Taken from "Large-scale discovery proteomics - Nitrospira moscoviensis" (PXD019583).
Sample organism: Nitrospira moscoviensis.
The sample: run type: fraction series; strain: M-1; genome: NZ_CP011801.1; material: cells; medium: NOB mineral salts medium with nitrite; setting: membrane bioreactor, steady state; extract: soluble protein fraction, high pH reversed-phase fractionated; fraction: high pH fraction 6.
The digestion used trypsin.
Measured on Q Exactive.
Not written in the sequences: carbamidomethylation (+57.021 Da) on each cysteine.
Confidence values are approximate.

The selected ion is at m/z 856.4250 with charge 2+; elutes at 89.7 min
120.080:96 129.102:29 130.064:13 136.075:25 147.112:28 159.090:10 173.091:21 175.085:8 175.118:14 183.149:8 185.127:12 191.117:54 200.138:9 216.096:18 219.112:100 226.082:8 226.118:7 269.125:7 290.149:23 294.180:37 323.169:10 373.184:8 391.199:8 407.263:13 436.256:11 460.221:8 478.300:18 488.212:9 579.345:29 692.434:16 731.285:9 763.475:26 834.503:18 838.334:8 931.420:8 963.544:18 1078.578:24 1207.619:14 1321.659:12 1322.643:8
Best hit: FAATNEDEAALTALFK
Conf.: 99%
Modified residues: none
Chemical formula: C77H118N18O26
Calculated monoisotopic mass: 1710.8465 Da
Precursor error: -6.4 ppm
Matched intensity: 79%
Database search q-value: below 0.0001
Protein match: Uncharacterized protein (NITMOv2_2252, A0A0K2GCJ5)
Taxon: Nitrospira moscoviensis
Measured neutral mass: 1710.835 Da
Annotation: 219.112 [b2], 120.080 [imm. F], 191.117 [a2], 294.180 [y2], 129.102 [y1-H2O], 579.345 [y5], 147.112 [y1], 763.475 [y7], 1078.578 [y10], 290.149 [b3], 173.091 [internal AT], 834.503 [y8], 478.300 [y4], 216.096 [internal TN], 963.544 [y9], 692.434 [y6], 1207.619 [y11], 407.263 [y3], 185.127 [internal AL], 1321.659 [y12], 488.212 [b5-NH3], 731.285 [b7-H2O], 373.184 [b4-H2O], 391.199 [b4]